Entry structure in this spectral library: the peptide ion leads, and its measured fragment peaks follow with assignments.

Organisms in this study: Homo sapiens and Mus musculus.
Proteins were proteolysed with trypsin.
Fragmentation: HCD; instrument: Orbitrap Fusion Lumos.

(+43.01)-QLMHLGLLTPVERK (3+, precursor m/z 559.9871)
#1 144.08 = 4 (a1)
#2 169.13 = 3 (internal PV-CO)
#3 172.07 = 11 (b1)
#4 178.28 = 6
#5 197.13 = 2 (internal PV)
#6 201.09 = 3
#7 215.14 = 2 (internal LT)
#8 251.15 = 2 (internal HL)
#9 269.11 = 2 (internal MH)
#10 285.16 = 6 (b2)
#11 303.21 = 3 (y2)
#12 314.69 = 48 (y5^2)
#13 343.20 = 3
#14 365.22 = 11 (y6^2)
#15 382.19 = 4 (internal LMH)
#16 432.26 = 6 (y3)
#17 495.28 = 2
#18 495.78 = 2
#19 500.28 = 12
#20 517.28 = 5 (b9-NH3^2)
#21 525.79 = 4 (b9^2)
#22 531.32 = 10 (y4)
#23 533.97 = 4
#24 536.23 = 3 (b4-NH3)
#25 539.65 = 3
#26 548.31 = 6
#27 551.12 = 12
#28 551.32 = 24
#29 551.52 = 13
#30 551.73 = 7
#31 553.25 = 5 (b4)
#32 554.31 = 3 (precursor-NH3^3)
#33 601.33 = 2
#34 611.35 = 3 (y5-NH3)
#35 622.88 = 3 (y11-H2O^2)
#36 628.38 = 100 (y5)
#37 631.88 = 8 (y11^2)
#38 649.31 = 3 (b5-NH3)
#39 652.13 = 2
#40 652.38 = 2
#41 652.63 = 3
#42 665.38 = 5
#43 666.34 = 6 (b5)
#44 685.40 = 3
#45 697.40 = 6 (y12^2)
#46 706.33 = 6 (b6-NH3)
#47 723.36 = 16 (b6)
#48 729.42 = 22 (y6)
#49 753.94 = 10 (y13^2)
#50 776.41 = 3
#51 793.44 = 3
#52 808.45 = 4 (a7)
#53 819.42 = 14 (b7-NH3)
#54 836.44 = 37 (b7)
#55 842.51 = 6 (y7)
#56 879.51 = 2
#57 906.52 = 3
#58 918.53 = 2
#59 932.50 = 9 (b8-NH3)
#60 949.53 = 19 (b8)
#61 1012.61 = 7 (y9)
#62 1032.56 = 5 (b9-H2O)
#63 1050.57 = 3 (b9)
#64 1125.69 = 4 (y10)
Reliability: 0.90